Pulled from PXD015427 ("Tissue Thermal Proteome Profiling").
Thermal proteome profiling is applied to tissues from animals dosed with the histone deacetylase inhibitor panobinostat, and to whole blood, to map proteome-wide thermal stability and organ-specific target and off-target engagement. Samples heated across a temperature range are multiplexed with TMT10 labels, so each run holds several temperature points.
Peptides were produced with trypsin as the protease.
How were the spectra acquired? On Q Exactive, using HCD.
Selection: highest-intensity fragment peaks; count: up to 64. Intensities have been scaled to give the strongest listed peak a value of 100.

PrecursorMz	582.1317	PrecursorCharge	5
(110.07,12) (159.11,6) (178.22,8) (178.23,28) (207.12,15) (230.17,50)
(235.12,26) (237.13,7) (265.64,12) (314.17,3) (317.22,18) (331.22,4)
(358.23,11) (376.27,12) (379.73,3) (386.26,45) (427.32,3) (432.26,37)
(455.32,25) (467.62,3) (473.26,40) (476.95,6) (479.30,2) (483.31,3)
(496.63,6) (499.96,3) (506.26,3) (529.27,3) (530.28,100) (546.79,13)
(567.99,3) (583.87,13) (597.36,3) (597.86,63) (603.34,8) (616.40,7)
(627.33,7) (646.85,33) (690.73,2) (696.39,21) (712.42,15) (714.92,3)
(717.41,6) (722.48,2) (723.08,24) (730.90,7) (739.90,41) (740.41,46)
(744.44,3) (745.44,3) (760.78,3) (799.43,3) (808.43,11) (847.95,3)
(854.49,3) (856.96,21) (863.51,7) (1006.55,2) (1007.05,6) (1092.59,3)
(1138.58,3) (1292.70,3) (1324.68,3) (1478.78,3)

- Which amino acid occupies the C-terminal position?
  K, that is, lysine.

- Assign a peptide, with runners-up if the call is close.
  [TMT6plex]-QDGPLPK[TMT6plex]PHSVSLNDTETRK[TMT6plex], 0.99

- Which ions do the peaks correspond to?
  530.28 b3; 597.86 b7^2; 230.17 tag ion; 740.41 b5; 739.90 y11^2; 473.26 b2; 432.26 y5^2; 646.85 y9^2; 235.12 PH internal; 455.32 PK[TMT6plex] internal; 723.08 y15^3; 856.96 y13^2; 696.39 y10^2; 317.22 y3^2; 207.12 PH-CO internal; 712.42 a5; 546.79 y7^2; 110.07 imm(H); 376.27 y1; 358.23 b1; 808.43 y12^2; 603.34 y8^2; 730.90 y11-H2O^2; 627.33 b4; 863.51 y5; 616.40 y3-NH3; 476.95 b9^3; 1292.70 y9; 567.99 b12^3; 427.32 PK[TMT6plex]-CO internal; 847.95 y13-H2O^2; 714.92 b9^2; 745.44 y4-NH3; 799.43 y12-H2O^2; 1092.59 y7; 760.78 y16^3; 690.73 y14^3

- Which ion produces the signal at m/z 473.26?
  Ion b2 is the peak at m/z 473.26: the first 2 residues (QD), charge 1+.

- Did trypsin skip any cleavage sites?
  Yes, 1: after R19.

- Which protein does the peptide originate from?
  Vesicle-associated membrane protein-associated protein A (Vapa, Q9Z270), residues 155 to 174.